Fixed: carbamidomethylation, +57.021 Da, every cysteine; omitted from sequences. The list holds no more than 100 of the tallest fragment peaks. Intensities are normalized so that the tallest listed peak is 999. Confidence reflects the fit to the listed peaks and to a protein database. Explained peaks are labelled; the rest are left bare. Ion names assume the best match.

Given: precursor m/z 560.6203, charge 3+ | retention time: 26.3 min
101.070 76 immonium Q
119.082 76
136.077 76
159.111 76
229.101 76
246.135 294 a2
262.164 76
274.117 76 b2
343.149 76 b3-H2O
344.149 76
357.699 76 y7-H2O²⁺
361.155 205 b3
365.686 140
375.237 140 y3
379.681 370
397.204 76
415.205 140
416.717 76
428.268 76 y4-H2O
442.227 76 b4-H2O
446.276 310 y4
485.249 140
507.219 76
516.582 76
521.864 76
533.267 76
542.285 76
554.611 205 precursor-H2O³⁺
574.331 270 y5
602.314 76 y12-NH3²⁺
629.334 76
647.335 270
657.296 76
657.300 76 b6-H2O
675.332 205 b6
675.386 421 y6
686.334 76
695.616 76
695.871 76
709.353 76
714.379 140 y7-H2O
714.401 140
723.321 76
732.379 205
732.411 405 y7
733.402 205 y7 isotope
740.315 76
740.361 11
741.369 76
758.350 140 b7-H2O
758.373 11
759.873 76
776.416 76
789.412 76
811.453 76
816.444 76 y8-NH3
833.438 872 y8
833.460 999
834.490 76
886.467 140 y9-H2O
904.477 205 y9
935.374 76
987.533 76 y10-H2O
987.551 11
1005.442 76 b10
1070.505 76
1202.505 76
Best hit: CLSVTNTATGTQATVR
Match probability: 0.99
Modifications: only the fixed ones
Monoisotopic mass: 1678.8308 Da
Error: +4.9 ppm
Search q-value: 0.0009
Measured neutral mass: 1678.839 Da
Residues whose order the peaks leave open: C1-L2, V4-N6, T14-R16

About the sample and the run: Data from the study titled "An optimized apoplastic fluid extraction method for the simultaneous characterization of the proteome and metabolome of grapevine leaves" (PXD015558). Taxon: Vitis vinifera. Conditions of this sample: material: leaf apoplastic fluid; extract: apoplastic proteins, methanol/ammonium acetate precipitated, in-gel trypsin digest. The enzyme used for digestion was trypsin. Spectrometer: TripleTOF 6600.